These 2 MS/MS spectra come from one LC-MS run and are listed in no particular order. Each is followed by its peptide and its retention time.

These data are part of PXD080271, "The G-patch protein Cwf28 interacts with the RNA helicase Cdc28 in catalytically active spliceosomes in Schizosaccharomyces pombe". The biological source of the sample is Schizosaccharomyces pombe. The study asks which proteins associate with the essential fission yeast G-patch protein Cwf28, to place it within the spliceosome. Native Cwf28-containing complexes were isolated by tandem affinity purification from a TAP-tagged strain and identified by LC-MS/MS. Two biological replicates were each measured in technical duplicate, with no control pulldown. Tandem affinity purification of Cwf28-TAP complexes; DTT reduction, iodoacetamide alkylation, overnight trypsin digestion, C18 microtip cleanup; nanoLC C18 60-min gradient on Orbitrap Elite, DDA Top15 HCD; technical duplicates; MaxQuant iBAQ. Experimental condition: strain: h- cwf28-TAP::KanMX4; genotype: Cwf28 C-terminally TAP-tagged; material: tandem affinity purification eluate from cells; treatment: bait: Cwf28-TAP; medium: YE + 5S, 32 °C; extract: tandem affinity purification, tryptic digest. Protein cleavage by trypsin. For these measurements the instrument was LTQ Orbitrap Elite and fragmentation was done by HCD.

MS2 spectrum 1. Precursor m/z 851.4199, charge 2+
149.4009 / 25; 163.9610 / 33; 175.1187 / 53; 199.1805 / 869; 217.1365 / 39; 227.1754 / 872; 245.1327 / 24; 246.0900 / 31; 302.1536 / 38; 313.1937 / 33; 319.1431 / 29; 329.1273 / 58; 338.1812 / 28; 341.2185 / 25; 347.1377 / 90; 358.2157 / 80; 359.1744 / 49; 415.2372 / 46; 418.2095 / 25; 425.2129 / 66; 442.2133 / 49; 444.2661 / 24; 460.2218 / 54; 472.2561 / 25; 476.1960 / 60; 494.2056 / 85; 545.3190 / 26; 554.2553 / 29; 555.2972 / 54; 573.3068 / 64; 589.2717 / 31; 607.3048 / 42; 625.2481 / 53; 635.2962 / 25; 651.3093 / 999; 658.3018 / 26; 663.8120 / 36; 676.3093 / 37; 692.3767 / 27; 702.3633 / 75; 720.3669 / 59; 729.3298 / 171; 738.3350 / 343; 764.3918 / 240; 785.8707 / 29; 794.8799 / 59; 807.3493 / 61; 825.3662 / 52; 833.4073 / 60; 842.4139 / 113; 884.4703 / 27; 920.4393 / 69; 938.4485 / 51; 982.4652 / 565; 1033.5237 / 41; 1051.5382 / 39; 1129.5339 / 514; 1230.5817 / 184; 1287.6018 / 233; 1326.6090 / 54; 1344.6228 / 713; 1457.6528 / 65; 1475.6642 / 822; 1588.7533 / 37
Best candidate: IIMGGTFMSLPESYR [high]
Fragment ions: y5 = 651.3093, b2 = 227.1754, a2 = 199.1805, y13 = 1475.6642, y12 = 1344.6228, y8 = 982.4652, y9 = 1129.5339, y13++ = 738.3350, y6 = 764.3918, y11 = 1287.6018, y10 = 1230.5817, y13-H2O++ = 729.3298, precursor-H2O++ = 842.4139, int. MGGT = 347.1377, b3 = 358.2157, b7-H2O = 702.3633, b9-H2O = 920.4393, y3 = 425.2129, y13-H2O = 1457.6528, b6 = 573.3068, b8-H2O = 833.4073, y14++ = 794.8799, b7 = 720.3669, y12-H2O = 1326.6090, b6-H2O = 555.2972, y1 = 175.1187, b9 = 938.4485, int. IMGG = 359.1744, b4 = 415.2372, b10-H2O = 1033.5237, b10 = 1051.5382, int. IM-CO = 217.1365, int. IMG = 302.1536, y14 = 1588.7533, y12-H2O++ = 663.8120, int. MGG = 246.0900, y14-H2O++ = 785.8707, y4 = 554.2553, y2 = 338.1812, a7 = 692.3767, b5 = 472.2561, y11-H2O++ = 635.2962, a5 = 444.2661, int. IM = 245.1327
RT: 64.1 min

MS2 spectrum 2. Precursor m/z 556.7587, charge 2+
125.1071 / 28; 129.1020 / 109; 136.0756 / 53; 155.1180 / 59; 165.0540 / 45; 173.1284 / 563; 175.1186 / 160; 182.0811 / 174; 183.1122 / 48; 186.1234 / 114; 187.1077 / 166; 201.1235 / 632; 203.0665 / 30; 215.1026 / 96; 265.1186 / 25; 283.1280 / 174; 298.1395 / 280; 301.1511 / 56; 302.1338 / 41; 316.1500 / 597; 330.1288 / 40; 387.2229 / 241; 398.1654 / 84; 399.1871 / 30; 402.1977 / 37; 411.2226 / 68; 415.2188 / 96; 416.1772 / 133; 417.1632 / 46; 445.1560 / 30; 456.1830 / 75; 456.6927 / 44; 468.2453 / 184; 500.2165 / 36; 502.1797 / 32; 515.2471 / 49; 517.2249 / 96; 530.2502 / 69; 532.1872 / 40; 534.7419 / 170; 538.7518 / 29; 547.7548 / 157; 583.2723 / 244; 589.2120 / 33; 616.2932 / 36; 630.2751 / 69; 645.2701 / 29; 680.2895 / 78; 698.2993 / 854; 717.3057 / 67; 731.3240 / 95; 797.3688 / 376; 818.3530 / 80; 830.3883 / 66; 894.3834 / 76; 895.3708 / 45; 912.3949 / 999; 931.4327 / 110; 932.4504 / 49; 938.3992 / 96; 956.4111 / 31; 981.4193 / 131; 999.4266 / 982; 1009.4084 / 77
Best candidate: LSDVDDGKTY [high]
Fragment ions: y8 = 912.3949, y9 = 999.4266, y6 = 698.2993, b2 = 201.1235, b3 = 316.1500, a2 = 173.1284, y7 = 797.3688, b3-H2O = 298.1395, y5 = 583.2723, a4 = 387.2229, y4 = 468.2453, y2 = 283.1280, y1 = 182.0811, int. DV-CO = 187.1077, precursor-H2O++ = 547.7548, int. DDGK = 416.1772, y9-H2O = 981.4193, int. GK = 186.1234, b9 = 931.4327, b4 = 415.2188, int. DV = 215.1026, y6-H2O = 680.2895, y8-H2O = 894.3834, b5 = 530.2502, y3 = 411.2226, b8 = 830.3883, int. DGK = 301.1511, Imm-Y = 136.0756, b2-H2O = 183.1122, int. SDVD = 417.1632, y8-NH3 = 895.3708, int. SDV = 302.1338, int. DVD = 330.1288, int. DGKT = 402.1977, y9++ = 500.2165, int. SD = 203.0665, int. DVDD = 445.1560, y7++ = 399.1871, b6 = 645.2701, y2-H2O = 265.1186
RT: 38.3 min